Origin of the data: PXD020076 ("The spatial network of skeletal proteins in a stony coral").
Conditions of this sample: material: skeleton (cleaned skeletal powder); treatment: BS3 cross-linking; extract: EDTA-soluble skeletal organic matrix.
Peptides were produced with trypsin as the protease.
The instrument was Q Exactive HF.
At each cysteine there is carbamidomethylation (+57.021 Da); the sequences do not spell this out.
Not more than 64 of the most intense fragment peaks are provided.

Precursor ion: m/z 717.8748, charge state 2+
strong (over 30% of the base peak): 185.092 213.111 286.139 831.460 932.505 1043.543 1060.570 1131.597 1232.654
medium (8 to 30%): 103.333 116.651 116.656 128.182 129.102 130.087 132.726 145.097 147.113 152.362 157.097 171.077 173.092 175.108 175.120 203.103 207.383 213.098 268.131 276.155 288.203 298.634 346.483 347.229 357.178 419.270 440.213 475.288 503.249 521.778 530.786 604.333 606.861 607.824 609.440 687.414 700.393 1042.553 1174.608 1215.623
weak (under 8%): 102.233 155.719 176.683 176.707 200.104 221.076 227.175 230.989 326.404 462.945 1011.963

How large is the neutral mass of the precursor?
Multiplying (m/z − 1.00728) by 2 gives a neutral mass of 1433.735 Da.

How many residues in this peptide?
Length: 14 residues.

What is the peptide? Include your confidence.
TTTAQTLNEGASLK - 99%

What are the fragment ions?
129.102 = y1-H2O+; 130.087 = y1-NH3+; 145.097 = internal TA-CO; 147.113 = y1+; 173.092 = internal TA; 175.108 = a2+; 185.092 = b2-H2O+; 200.104 = internal AQ; 203.103 = b2+; 276.155 = a3+; 286.139 = b3-H2O+; 347.229 = y3+; 357.178 = b4-H2O+; 475.288 = y5+; 503.249 = b5+; 521.778 = y10-H2O++; 530.786 = y10++; 604.333 = y6+; 607.824 = y12-H2O++; 831.460 = y8+; 932.505 = y9+; 1042.553 = y10-H2O+; 1043.543 = y10-NH3+; 1060.570 = y10+; 1131.597 = y11+; 1215.623 = y12-NH3+; 1232.654 = y12+

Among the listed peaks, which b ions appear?
b2 and b5.

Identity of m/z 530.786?
m/z 530.786 represents y10++, namely the last 10 residues (QTLNEGASLK), charge 2+.

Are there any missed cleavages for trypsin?
Count: 0.